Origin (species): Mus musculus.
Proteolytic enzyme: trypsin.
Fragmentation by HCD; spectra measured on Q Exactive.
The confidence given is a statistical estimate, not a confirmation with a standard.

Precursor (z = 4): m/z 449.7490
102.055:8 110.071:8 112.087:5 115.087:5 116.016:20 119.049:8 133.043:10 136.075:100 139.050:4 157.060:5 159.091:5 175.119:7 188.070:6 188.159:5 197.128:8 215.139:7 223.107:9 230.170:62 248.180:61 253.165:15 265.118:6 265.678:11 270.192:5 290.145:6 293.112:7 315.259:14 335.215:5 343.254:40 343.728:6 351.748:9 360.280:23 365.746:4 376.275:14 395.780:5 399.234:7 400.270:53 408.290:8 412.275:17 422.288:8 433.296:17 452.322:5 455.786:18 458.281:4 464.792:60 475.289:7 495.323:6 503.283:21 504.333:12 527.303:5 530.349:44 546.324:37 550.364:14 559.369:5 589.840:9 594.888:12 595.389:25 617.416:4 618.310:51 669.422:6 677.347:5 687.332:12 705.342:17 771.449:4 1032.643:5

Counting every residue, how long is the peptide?
A total of 11 residues.

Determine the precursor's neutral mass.
1794.967 Da [(m/z − 1.00728) × 4].

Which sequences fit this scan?
[+229.1629]-LC[+57.0215]DSYEIRPGK[+229.1629]
Probability: 0.99

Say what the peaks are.
mz,ion
376.275,y1
433.296,y2
530.349,y3
265.678,y3^2
343.728,y4^2
400.270,y5^2
464.792,y6^2
546.324,y7^2
589.840,y8^2
343.254,b1
503.283,b2
618.310,b3
705.342,b4
669.422,y4-17
335.215,y4-17^2
455.786,y6-18^2
687.332,b4-18
315.259,a1
475.289,a2
677.347,a4
265.118,internal YE-28
270.192,internal IR
293.112,internal YE
399.234,internal EIR
102.055,immonium E
112.087,immonium R-17
133.043,immonium C(cam)
136.075,immonium Y
230.170,tag ion

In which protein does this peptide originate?
Heterogeneous nuclear ribonucleoprotein Q (Hnrnpr, Q8VHM5), residues 225 to 235.